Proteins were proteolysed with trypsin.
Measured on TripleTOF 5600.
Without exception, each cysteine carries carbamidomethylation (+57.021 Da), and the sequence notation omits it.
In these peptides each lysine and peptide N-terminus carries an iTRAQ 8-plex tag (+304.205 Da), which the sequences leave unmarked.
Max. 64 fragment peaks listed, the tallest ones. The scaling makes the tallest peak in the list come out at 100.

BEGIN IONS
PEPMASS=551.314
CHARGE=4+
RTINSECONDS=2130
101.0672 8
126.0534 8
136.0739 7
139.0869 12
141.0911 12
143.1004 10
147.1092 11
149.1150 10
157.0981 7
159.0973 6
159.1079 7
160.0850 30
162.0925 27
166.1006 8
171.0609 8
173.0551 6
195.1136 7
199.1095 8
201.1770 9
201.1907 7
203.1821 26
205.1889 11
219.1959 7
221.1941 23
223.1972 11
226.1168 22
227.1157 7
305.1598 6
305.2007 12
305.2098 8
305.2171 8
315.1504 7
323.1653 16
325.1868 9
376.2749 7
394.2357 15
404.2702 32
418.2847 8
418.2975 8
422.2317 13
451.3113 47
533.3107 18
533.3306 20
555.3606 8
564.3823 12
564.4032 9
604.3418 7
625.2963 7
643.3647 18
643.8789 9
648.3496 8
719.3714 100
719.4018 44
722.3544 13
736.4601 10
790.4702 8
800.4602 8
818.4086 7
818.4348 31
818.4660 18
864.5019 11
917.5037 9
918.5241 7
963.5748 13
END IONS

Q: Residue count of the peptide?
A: 15 amino acid residues.

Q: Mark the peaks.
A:
451.3113	y1 +K
564.4032	y2 +L
736.4601	y4 +GD
864.5019	y5 +Q
963.5748	y6 +V
643.3647	y9++ +PPQ
533.3306	b2 +VE
719.4018	b4 +AD
818.4660	b5 +V
800.4602	b5-H2O
325.1868	int(PQV)
625.2963	int(PQVQGD)

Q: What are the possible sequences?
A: VEADVVPPQVQGDLK
Match confidence: 99%

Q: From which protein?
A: AHNAK nucleoprotein 2 (Ahnak2, A0A7N9VR94), residues 871 to 885.

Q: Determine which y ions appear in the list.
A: y1, y2, y4, y5, y6 and y9.

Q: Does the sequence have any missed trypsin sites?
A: No missed sites.

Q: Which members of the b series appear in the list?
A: b2, b4 and b5.